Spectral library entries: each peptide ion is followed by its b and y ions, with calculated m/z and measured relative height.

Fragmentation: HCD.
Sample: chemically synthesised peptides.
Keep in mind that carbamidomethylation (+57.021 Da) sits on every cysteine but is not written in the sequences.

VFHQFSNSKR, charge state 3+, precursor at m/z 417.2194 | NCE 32
175.119[100] "y1"
195.627[14] "y3++"
247.144[8] "b2"
252.648[6] "y4++"
296.164[15] "y5++"
303.214[30] "y2"
369.698[10] "y6++"
384.203[49] "b3"
390.246[61] "y3"
433.728[12] "y7++"
502.257[94] "y8++"
504.289[50] "y4"
512.262[10] "b4"
575.791[18] "y9++"
591.321[65] "y5"
659.330[4] "b5"
738.389[91] "y6"
866.448[87] "y7"

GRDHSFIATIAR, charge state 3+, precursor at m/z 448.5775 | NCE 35
175.119[37] "y1"
214.130[2] "b2"
233.611[19] "b4++"
246.156[11] "y2"
277.128[44] "b5++"
329.157[10] "b3"
350.662[22] "b6++"
359.240[15] "y3"
407.204[8] "b7++"
442.722[4] "b8++"
460.288[45] "y4"
466.216[27] "b4"
531.325[100] "y5"
553.248[21] "b5"
644.409[35] "y6"
700.316[26] "b6"
791.477[8] "y7"
878.509[4] "y8"

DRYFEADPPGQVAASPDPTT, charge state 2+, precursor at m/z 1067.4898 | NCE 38
120.066[1] "y1"
221.113[8] "y2"
272.135[5] "b2"
318.166[37] "y3"
433.193[4] "y4"
435.199[1] "b3"
530.246[9] "y5"
582.267[2] "b4"
617.278[3] "y6"
638.783[1] "b11++"
688.315[1] "y7"
688.318[1] "b12++"
711.310[8] "b5"
723.836[1] "b13++"
782.347[14] "b6"
897.374[100] "b7"
994.427[2] "b8"
1237.606[1] "y13"
1276.559[2] "b11"

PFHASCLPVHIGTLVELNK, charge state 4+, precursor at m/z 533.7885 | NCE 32
147.113[29] "y1"
191.597[3] "b3++"
227.116[5] "b4++"
245.128[9] "b2"
261.156[54] "y2"
270.632[16] "b5++"
301.679[14] "y5++"
350.647[37] "b6++"
358.221[3] "y6++"
374.240[50] "y3"
382.187[30] "b3"
382.855[16] "b10+++"
407.189[9] "b7++"
439.557[3] "b12+++"
453.224[17] "b4"
455.716[9] "b8++"
503.282[100] "y4"
540.257[15] "b5"
562.327[56] "y10++"
573.779[43] "b10++"
602.351[66] "y5"
611.861[9] "y11++"
630.321[18] "b11++"
658.832[25] "b12++"
660.388[71] "y12++"
679.031[6] "y18+++"
700.287[36] "b6"
709.356[65] "b13++"
715.435[8] "y6"
716.930[15] "y13++"
765.898[26] "b14++"
796.945[4] "y14++"
813.371[25] "b7"
815.432[7] "b15++"
816.483[11] "y7"
840.461[4] "y15++"
873.504[61] "y8"
879.953[5] "b16++"
986.588[22] "y9"
1009.492[20] "b9"
1123.647[7] "y10"

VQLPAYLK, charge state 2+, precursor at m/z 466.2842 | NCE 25
147.113[3] "y1"
228.134[88] "b2"
260.197[2] "y2"
296.179[7] "y5++"
341.218[12] "b3"
352.721[1] "y6++"
416.750[4] "y7++"
423.260[5] "y3"
494.297[3] "y4"
591.350[75] "y5"
672.372[1] "b6"
704.434[100] "y6"
785.456[1] "b7"
832.493[13] "y7"

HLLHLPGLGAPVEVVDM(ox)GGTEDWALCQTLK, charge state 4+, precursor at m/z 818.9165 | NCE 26
147.113[17] "y1"
251.150[4] "b2"
361.245[8] "y3"
384.729[8] "b7++"
441.271[8] "b8++"
469.782[35] "b9++"
489.303[7] "y4"
505.301[68] "b10++"
553.827[7] "b11++"
603.361[17] "b12++"
614.377[31] "b5"
649.334[60] "y5"
667.883[100] "b13++"
717.417[63] "b14++"
762.418[56] "y6"
766.951[28] "b15++"
824.464[23] "b16++"
833.455[57] "y7"
897.982[8] "b17++"
926.493[6] "b18++"
955.004[7] "b19++"
1009.594[49] "b10"
1019.534[29] "y8"
1127.562[38] "b22++"
1134.561[39] "y9"
1256.120[13] "b24++"
1263.604[20] "y10"
1478.694[13] "y13"

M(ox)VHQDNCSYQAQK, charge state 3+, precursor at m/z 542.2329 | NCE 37
147.113[47] "y1"
247.111[12] "b2"
275.171[31] "y2"
314.131[9] "b5++"
346.208[100] "y3"
371.153[43] "b6++"
384.170[38] "b3"
451.168[11] "b7++"
474.267[48] "y4"
512.229[21] "b4"
627.255[37] "b5"
637.330[88] "y5"
724.362[66] "y6"
741.298[54] "b6"
884.393[15] "y7"
901.329[4] "b7"
988.361[4] "b8"

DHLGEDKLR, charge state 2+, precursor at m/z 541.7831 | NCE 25
175.119[16] "y1"
253.093[100] "b2"
366.177[54] "b3"
416.298[19] "y3"
423.199[5] "b4"
484.270[100] "y8++"
531.325[6] "y4"
667.268[7] "b6"
717.389[94] "y6"
830.473[71] "y7"

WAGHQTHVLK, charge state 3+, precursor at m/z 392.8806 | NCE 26
147.113[36] "y1"
248.666[7] "y4++"
258.124[9] "b2"
260.197[25] "y2"
359.265[14] "y3"
409.688[9] "b7++"
431.748[20] "y7++"
459.222[5] "b8++"
460.259[46] "y8++"
495.778[100] "y9++"
515.765[10] "b9++"
597.372[10] "y5"
725.430[16] "y6"

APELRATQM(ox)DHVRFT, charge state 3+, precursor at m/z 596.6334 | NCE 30
120.066[12] "y1"
169.097[37] "b2"
267.134[8] "y2"
298.140[19] "b3"
330.185[66] "y5++"
370.208[3] "b7++"
387.698[10] "y6++"
411.224[5] "b4"
423.235[37] "y3"
434.238[15] "b8++"
461.216[18] "y7++"
507.755[6] "b9++"
522.303[50] "y4"
525.245[6] "y8++"
565.269[10] "b10++"
611.288[9] "y10++"
633.798[21] "b11++"
659.362[54] "y5"
689.338[11] "y11++"
739.410[11] "b7"
745.880[43] "y12++"
761.383[8] "b13++"
774.389[28] "y6"
810.402[100] "y13++"
834.917[3] "b14++"
858.928[61] "y14++"
867.468[12] "b8"
921.425[12] "y7"
1129.531[8] "b10"

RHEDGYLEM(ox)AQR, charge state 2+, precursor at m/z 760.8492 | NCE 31
175.119[27] "y1"
294.167[6] "b2"
303.178[3] "y2"
374.215[5] "y3"
423.210[11] "b3"
500.728[4] "b8++"
538.237[100] "b4"
574.245[5] "b9++"
595.258[2] "b5"
609.764[2] "b10++"
682.799[10] "y11++"
758.322[5] "b6"
871.406[6] "b7"
983.461[47] "y8"
1000.448[20] "b8"
1098.488[7] "y9"
1147.484[2] "b9"
1218.521[3] "b10"
1227.531[3] "y10"
1346.579[6] "b11"
1364.590[10] "y11"

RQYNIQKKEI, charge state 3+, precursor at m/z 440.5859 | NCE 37
132.102[11] "y1"
261.145[1] "y2"
281.640[3] "b4++"
285.167[49] "b2"
323.200[2] "y5++"
338.182[1] "b5++"
389.239[17] "y3"
402.212[1] "b6++"
448.230[44] "b3"
466.259[3] "b7++"
517.334[12] "y4"
530.307[2] "b8++"
562.273[100] "b4"
594.828[5] "b9++"
645.393[4] "y5"
675.357[15] "b5"
803.416[15] "b6"
931.511[11] "b7"

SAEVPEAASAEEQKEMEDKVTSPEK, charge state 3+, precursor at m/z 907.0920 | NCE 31
147.113[6] "y1"
159.076[56] "b2"
288.119[99] "b3"
373.208[22] "y3"
387.187[10] "b4"
460.240[12] "y4"
561.288[12] "y5"
660.356[3] "y6"
788.451[8] "y7"
903.478[5] "y8"
903.925[2] "y15++"
939.443[5] "y16++"
982.959[8] "y17++"
1018.478[9] "y18++"
1032.521[4] "y9"
1053.997[16] "y19++"
1118.518[8] "y20++"
1163.561[5] "y10"
1167.044[100] "y21++"
1171.511[2] "b12"
1216.578[5] "y22++"
1292.604[5] "y11"
1420.699[4] "y12"
1677.800[4] "y14"
1877.880[3] "y16"